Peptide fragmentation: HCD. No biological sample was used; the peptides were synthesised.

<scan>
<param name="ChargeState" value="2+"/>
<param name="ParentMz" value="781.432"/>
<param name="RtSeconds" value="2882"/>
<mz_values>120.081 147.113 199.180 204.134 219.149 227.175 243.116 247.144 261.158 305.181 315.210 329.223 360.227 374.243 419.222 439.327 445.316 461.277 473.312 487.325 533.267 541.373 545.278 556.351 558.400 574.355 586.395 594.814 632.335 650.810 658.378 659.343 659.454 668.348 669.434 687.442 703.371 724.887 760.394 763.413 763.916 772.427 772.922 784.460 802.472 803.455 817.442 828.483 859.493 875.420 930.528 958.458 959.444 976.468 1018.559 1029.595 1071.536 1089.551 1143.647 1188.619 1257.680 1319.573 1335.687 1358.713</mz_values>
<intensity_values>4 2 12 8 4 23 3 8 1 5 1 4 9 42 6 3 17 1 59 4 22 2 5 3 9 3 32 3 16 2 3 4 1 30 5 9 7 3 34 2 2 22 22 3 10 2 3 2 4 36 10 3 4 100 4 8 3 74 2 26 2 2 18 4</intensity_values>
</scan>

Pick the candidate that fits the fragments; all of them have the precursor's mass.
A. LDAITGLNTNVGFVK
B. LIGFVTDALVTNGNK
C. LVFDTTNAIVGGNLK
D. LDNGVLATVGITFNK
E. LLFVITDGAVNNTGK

E

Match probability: 0.99
Labelled peaks:
m/z 976.468: y10
m/z 1089.551: y11
m/z 473.312: b4
m/z 374.243: b3
m/z 875.420: y9
m/z 760.394: y8
m/z 586.395: b5
m/z 668.348: y13²⁺
m/z 1188.619: y12
m/z 227.175: b2
m/z 772.922: parent-NH3²⁺
m/z 533.267: y5
m/z 772.427: parent-H2O²⁺
m/z 1335.687: y13
m/z 445.316: a4
m/z 632.335: y6
m/z 199.180: a2
m/z 802.472: b7
m/z 930.528: b9
m/z 687.442: b6
m/z 360.227: internal LFV
m/z 558.400: a5
m/z 1029.595: b10
m/z 204.134: y2
m/z 247.144: internal FV
m/z 703.371: y7
m/z 419.222: y4
m/z 545.278: y11²⁺
m/z 305.181: y3
m/z 669.434: b6-H2O
m/z 659.343: y13-H2O²⁺
m/z 959.444: y10-NH3
m/z 120.081: imm. F
m/z 219.149: internal FV-CO
m/z 859.493: b8
m/z 594.814: y12²⁺
m/z 784.460: b7-H2O
m/z 958.458: y10-H2O
m/z 1071.536: y11-H2O
m/z 724.887: y14²⁺
m/z 147.113: y1
m/z 1143.647: b11
m/z 1257.680: b12
m/z 461.277: internal FVIT
m/z 261.158: internal LF